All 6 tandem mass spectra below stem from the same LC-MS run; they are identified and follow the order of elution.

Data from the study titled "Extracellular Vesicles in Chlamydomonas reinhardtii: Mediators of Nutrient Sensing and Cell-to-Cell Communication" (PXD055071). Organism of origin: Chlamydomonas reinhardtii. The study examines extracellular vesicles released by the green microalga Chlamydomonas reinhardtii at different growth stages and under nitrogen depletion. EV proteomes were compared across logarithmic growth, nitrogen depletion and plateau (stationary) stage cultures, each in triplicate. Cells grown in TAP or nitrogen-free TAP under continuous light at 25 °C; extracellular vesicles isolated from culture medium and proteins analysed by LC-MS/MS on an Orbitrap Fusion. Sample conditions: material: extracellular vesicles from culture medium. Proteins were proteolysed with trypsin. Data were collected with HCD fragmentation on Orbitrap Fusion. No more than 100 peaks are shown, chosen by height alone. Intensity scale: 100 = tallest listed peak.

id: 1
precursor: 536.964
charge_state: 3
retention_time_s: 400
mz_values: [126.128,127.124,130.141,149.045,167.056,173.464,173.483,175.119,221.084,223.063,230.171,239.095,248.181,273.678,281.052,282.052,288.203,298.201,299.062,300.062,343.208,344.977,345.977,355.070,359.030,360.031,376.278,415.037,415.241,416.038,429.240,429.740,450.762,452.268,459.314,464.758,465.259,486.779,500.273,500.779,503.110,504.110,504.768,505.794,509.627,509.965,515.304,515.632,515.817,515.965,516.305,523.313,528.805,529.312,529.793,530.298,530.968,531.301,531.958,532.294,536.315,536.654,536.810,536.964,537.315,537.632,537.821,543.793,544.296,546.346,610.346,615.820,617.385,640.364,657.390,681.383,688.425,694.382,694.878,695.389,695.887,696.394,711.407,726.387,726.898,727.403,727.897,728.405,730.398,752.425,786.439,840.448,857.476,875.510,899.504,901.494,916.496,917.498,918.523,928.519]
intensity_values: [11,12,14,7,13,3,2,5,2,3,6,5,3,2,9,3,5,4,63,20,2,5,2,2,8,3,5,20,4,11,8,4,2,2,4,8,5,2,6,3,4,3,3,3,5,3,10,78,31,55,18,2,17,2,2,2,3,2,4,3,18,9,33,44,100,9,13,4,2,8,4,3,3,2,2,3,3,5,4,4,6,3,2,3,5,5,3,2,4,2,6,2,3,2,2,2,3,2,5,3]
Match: (tmt)-RPSSAEAASM(ox)K(tmt) 90%
PTMs: a TMT 6/10/11-plex tag on the N-terminus, oxidation on M10 and a TMT 6/10/11-plex tag on K11
Source protein: BTB domain-containing protein (CHLRE_03g174200v5, A0A2K3DX97)
Matched peaks: {"126.128": "reporter ion", "127.124": "reporter ion", "130.141": "reporter ion", "230.171": "cleaved tag", "376.278": "y1", "429.240": "b6^2+", "429.740": "b6^2+ iso1", "459.314": "y2-64", "464.758": "b7^2+", "465.259": "b7^2+ iso1", "500.273": "b8^2+", "500.779": "b8^2+ iso1", "515.632": "p-64^3+", "515.965": "p-64^3+ iso1", "523.313": "y2", "530.968": "p-18^3+", "531.301": "p-18^3+ iso1", "536.964": "p^3+", "543.793": "b9^2+", "544.296": "b9^2+ iso1", "546.346": "y3-64", "610.346": "y3", "617.385": "y4-64", "640.364": "b4-17", "657.390": "b4", "681.383": "y4", "688.425": "y5-64", "711.407": "b5-17", "752.425": "y5", "840.448": "b6-17", "857.476": "b6", "928.519": "b7"}

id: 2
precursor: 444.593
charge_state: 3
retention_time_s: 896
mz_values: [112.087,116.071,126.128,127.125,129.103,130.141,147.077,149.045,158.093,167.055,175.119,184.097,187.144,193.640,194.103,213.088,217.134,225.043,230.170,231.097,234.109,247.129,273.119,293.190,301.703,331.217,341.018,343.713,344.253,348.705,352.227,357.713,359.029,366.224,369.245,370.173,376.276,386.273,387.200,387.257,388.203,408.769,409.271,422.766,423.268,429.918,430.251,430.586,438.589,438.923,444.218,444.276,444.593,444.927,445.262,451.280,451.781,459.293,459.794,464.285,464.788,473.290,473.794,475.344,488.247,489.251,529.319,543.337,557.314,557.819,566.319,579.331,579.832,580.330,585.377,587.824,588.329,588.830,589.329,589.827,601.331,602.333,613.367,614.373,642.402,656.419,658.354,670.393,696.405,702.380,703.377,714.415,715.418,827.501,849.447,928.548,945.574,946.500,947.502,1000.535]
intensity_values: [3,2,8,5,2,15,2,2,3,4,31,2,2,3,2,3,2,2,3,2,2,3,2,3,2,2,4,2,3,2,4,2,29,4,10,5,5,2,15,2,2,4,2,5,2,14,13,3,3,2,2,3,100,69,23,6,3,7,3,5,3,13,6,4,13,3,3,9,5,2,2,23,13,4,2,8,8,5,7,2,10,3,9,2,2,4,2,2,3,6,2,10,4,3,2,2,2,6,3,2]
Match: (tmt)-RPFTLTPDR 99%
PTMs: a TMT 6/10/11-plex tag on the N-terminus
Source protein: Pyrrolo-quinoline quinone repeat domain-containing protein (CHLRE_01g017600v5, A0A2K3E5U2)
Matched peaks: {"112.087": "immonium R-17", "126.128": "reporter ion", "127.125": "reporter ion", "130.141": "reporter ion", "158.093": "y1-17", "175.119": "y1", "193.640": "b1^2+", "194.103": "y3^2+", "213.088": "int PD", "230.170": "cleaved tag", "273.119": "y2-17", "357.713": "b4-17^2+", "366.224": "b4^2+", "370.173": "y3-17", "386.273": "b1", "387.200": "y3", "388.203": "y3 iso1", "422.766": "b5^2+", "423.268": "b5^2+ iso1", "438.589": "p-18^3+", "438.923": "p-18^3+ iso1", "444.593": "p^3+", "444.927": "p^3+ iso1", "445.262": "p^3+ iso2", "464.285": "b6-18^2+", "464.788": "b6-18^2+ iso1", "473.290": "b6^2+", "473.794": "b6^2+ iso1", "488.247": "y4", "489.251": "y4 iso1", "579.331": "b8^2+", "579.832": "b8^2+ iso1", "580.330": "b8^2+ iso2", "601.331": "y5", "602.333": "y5 iso1", "613.367": "b3-17", "614.373": "b3-17 iso1", "702.380": "y6", "714.415": "b4-17", "715.418": "b4-17 iso1", "827.501": "b5-17", "849.447": "y7", "928.548": "b6-17", "945.574": "b6", "946.500": "y8", "947.502": "y8 iso1"}

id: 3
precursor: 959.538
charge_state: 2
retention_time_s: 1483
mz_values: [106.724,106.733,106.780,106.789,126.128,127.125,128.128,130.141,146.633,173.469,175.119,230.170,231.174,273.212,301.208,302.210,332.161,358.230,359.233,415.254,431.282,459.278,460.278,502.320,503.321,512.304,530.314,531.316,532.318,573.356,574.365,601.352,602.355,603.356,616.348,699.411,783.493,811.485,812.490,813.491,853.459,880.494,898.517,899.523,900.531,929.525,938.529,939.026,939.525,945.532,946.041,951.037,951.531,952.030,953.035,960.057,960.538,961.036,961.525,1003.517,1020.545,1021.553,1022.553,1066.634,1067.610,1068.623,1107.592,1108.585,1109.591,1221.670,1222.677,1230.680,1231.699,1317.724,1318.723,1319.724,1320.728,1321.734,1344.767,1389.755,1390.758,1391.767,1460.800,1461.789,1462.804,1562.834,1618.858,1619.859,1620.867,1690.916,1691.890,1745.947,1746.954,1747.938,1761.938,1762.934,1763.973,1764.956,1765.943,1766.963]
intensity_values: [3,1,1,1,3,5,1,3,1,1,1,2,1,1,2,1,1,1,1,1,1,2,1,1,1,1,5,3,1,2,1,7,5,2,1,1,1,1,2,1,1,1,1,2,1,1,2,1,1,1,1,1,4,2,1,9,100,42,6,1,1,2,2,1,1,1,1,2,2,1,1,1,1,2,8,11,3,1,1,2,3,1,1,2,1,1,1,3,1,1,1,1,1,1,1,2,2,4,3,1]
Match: (tmt)-AGTAAPISPAYLTSAAAR 99%
PTMs: a TMT 6/10/11-plex tag on the N-terminus
Matched peaks: {"126.128": "reporter ion", "127.125": "reporter ion", "128.128": "reporter ion", "130.141": "reporter ion", "175.119": "y1", "230.170": "cleaved tag", "231.174": "cleaved tag iso1", "273.212": "a1", "301.208": "b1", "302.210": "b1 iso1", "332.161": "int PAY", "358.230": "b2", "359.233": "b2 iso1", "431.282": "a3", "459.278": "b3", "460.278": "b3 iso1", "502.320": "a4", "503.321": "a4 iso1", "512.304": "b4-18", "530.314": "b4", "531.316": "b4 iso1", "532.318": "b4 iso2", "573.356": "a5", "574.365": "a5 iso1", "601.352": "b5", "602.355": "b5 iso1", "603.356": "b5 iso2", "783.493": "a7", "811.485": "b7", "880.494": "b8-18", "898.517": "b8", "951.037": "p-17^2+", "1003.517": "y10-17", "1020.545": "y10", "1107.592": "y11", "1317.724": "y13"}

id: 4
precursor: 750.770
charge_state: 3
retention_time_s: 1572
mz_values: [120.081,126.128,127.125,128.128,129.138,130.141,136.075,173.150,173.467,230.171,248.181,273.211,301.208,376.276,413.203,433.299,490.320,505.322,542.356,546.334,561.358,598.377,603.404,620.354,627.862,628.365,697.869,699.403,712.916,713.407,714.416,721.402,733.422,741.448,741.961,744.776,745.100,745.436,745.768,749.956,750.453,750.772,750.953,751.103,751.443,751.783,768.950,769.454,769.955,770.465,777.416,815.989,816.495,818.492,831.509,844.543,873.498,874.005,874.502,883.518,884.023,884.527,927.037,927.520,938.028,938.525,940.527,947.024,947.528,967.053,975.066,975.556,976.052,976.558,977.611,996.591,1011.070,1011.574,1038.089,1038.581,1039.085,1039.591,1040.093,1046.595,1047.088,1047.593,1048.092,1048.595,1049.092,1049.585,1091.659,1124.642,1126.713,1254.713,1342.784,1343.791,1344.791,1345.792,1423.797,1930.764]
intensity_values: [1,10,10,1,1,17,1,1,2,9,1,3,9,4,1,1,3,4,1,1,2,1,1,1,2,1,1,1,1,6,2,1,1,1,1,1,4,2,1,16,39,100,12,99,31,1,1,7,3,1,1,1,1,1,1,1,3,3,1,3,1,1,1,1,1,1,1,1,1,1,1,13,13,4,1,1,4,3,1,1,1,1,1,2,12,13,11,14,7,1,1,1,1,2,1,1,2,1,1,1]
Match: (tmt)-APSLDLGIYNK(tmt)DEK(tmt) 99%
PTMs: a TMT 6/10/11-plex tag on the N-terminus, a TMT 6/10/11-plex tag on K11 and a TMT 6/10/11-plex tag on K14
Source protein: Uncharacterized protein (CHLRE_05g244350v5, A0A2K3DS89)
Matched peaks: {"126.128": "reporter ion", "127.125": "reporter ion", "128.128": "reporter ion", "129.138": "reporter ion", "130.141": "reporter ion", "136.075": "immonium Y", "230.171": "cleaved tag", "273.211": "a1", "301.208": "b1", "376.276": "y1", "413.203": "int PSLD", "505.322": "y2", "546.334": "y5^2+", "598.377": "b4", "620.354": "y3", "627.862": "y6^2+", "628.365": "y6^2+ iso1", "712.916": "y8^2+", "713.407": "b5", "714.416": "b5 iso1", "744.776": "p-18^3+", "745.100": "p-17^3+", "745.436": "p-17^3+ iso1", "745.768": "p-17^3+ iso2", "750.772": "p^3+", "751.103": "p^3+ iso1", "751.443": "p^3+ iso2", "751.783": "p^3+ iso3", "769.454": "y9^2+", "769.955": "y9^2+ iso1", "815.989": "b11^2+", "816.495": "b11^2+ iso1", "873.498": "b12^2+", "874.005": "b12^2+ iso1", "874.502": "b12^2+ iso2", "883.518": "b7", "884.527": "b7 iso1", "927.037": "y12^2+", "938.028": "b13^2+", "938.525": "b13^2+ iso1", "967.053": "y13-17^2+", "975.556": "y13^2+", "976.052": "y13^2+ iso1", "976.558": "y13^2+ iso2", "977.611": "y4", "996.591": "b8", "1091.659": "y5", "1254.713": "y6"}

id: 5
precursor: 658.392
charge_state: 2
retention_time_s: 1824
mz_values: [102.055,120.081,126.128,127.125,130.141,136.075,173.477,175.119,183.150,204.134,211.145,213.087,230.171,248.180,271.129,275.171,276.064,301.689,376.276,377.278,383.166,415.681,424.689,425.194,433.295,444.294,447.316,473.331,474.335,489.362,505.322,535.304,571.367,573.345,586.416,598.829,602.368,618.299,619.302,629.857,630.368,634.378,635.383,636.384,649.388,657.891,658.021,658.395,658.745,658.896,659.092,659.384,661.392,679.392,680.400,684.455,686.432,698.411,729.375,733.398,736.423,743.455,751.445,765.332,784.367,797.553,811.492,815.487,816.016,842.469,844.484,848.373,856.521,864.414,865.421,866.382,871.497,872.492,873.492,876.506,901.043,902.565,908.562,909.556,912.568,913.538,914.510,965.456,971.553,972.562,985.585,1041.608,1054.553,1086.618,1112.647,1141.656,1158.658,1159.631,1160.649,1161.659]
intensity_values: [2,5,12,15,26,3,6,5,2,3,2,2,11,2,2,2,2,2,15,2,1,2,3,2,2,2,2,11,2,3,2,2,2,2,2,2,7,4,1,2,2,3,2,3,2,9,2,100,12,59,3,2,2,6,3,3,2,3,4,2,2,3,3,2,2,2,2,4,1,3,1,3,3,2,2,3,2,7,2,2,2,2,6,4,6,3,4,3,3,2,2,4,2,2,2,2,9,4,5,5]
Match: (tmt)-TEGLLEVLGR 90%
PTMs: a TMT 6/10/11-plex tag on the N-terminus
Source protein: DUF7796 domain-containing protein (CHLRE_18g748697v5, A0A2K3CNI5)
Matched peaks: {"102.055": "immonium E", "126.128": "reporter ion", "127.125": "reporter ion", "130.141": "reporter ion", "175.119": "y1", "230.171": "cleaved tag", "444.294": "y4", "573.345": "y5", "630.368": "b4", "649.388": "p-18^2+", "658.395": "p^2+", "658.896": "p^2+ iso1", "686.432": "y6", "743.455": "b5", "856.521": "y8", "872.492": "b6", "873.492": "b6 iso1", "971.553": "b7", "972.562": "b7 iso1", "985.585": "y9", "1141.656": "b9"}

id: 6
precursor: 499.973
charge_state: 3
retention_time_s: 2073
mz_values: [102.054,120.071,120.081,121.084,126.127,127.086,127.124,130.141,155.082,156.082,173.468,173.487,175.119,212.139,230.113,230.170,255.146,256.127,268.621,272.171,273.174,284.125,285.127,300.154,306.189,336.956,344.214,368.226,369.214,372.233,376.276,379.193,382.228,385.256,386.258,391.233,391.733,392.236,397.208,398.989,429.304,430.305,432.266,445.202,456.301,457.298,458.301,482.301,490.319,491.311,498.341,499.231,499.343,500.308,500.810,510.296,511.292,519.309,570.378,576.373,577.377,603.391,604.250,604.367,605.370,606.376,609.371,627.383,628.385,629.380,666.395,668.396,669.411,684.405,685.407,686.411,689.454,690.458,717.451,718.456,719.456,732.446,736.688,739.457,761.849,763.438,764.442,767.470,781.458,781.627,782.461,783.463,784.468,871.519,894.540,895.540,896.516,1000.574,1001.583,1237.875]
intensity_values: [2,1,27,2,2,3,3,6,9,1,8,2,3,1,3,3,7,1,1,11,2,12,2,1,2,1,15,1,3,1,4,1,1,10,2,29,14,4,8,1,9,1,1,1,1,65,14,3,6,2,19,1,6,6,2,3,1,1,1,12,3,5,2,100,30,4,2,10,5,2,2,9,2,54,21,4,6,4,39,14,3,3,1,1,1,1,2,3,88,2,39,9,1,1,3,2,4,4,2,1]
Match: (tmt)-NLFLPGELLPR 99%
PTMs: a TMT 6/10/11-plex tag on the N-terminus
Matched peaks: {"102.054": "immonium E", "120.081": "immonium F", "121.084": "immonium F iso1", "126.127": "reporter ion", "127.086": "int PG-28", "127.124": "reporter ion", "130.141": "reporter ion", "155.082": "int PG", "175.119": "y1", "230.170": "cleaved tag", "255.146": "y2-17", "272.171": "y2", "273.174": "y2 iso1", "284.125": "int PGE", "285.127": "int PGE iso1", "300.154": "int GEL", "344.214": "b1", "368.226": "y3-17", "382.228": "y7-18^2+", "385.256": "y3", "386.258": "y3 iso1", "391.233": "y7^2+", "391.733": "y7^2+ iso1", "392.236": "y7^2+ iso2", "397.208": "int LPGE", "429.304": "a2", "430.305": "a2 iso1", "457.298": "b2", "458.301": "b2 iso1", "498.341": "y4", "499.343": "y4 iso1", "510.296": "int PGELL", "576.373": "a3", "577.377": "a3 iso1", "604.367": "b3", "605.370": "b3 iso1", "606.376": "b3 iso2", "609.371": "y5-18", "627.383": "y5", "628.385": "y5 iso1", "666.395": "y6-18", "684.405": "y6", "685.407": "y6 iso1", "686.411": "y6 iso2", "689.454": "a4", "690.458": "a4 iso1", "717.451": "b4", "718.456": "b4 iso1", "719.456": "b4 iso2", "781.458": "y7", "782.461": "y7 iso1", "783.463": "y7 iso2", "784.468": "y7 iso3", "871.519": "b6", "894.540": "y8", "895.540": "y8 iso1", "1000.574": "b7", "1001.583": "b7 iso1"}